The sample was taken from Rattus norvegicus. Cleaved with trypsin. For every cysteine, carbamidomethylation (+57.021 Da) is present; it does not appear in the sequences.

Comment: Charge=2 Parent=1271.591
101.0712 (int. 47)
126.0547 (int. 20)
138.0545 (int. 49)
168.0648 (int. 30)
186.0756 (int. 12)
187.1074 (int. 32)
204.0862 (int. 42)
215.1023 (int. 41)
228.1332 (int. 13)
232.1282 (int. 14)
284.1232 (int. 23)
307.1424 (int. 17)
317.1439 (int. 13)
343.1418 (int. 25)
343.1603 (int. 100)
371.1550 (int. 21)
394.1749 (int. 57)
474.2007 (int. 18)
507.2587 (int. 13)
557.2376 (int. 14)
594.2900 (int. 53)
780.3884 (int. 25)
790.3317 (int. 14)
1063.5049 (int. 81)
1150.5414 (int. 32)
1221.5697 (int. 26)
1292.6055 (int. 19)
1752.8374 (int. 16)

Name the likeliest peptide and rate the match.
  DVQMTQSPSYLAASPGESVSISCK - 99%

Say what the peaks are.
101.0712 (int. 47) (imm Q)
126.0547 (int. 20) (none)
138.0545 (int. 49) (none)
168.0648 (int. 30) (none)
186.0756 (int. 12) (none)
187.1074 (int. 32) (a2)
204.0862 (int. 42) (none)
215.1023 (int. 41) (b2)
228.1332 (int. 13) (internal VQ)
232.1282 (int. 14) (none)
284.1232 (int. 23) (internal PGE)
307.1424 (int. 17) (y2)
317.1439 (int. 13) (internal TQS)
343.1418 (int. 25) (none)
343.1603 (int. 100) (b3)
371.1550 (int. 21) (internal SPGE)
394.1749 (int. 57) (y3)
474.2007 (int. 18) (b4)
507.2587 (int. 13) (y4)
557.2376 (int. 14) (b5-H2O)
594.2900 (int. 53) (y5)
780.3884 (int. 25) (y7)
790.3317 (int. 14) (b7)
1063.5049 (int. 81) (y10)
1150.5414 (int. 32) (y11)
1221.5697 (int. 26) (y12)
1292.6055 (int. 19) (y13)
1752.8374 (int. 16) (y17)

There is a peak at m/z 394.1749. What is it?
m/z 394.1749 is labelled y3, which refers to the last 3 residues (SCK), charge 1+.

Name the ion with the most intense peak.
That's b3 at m/z 343.1603, in other words the first 3 residues (DVQ), charge 1+.

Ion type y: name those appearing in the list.
y2, y3, y4, y5, y7, y10, y11, y12, y13 and y17.

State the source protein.
Ig kappa chain V region S211 (P01681), residues 1 to 24 (other genes whose proteins hold it: 3).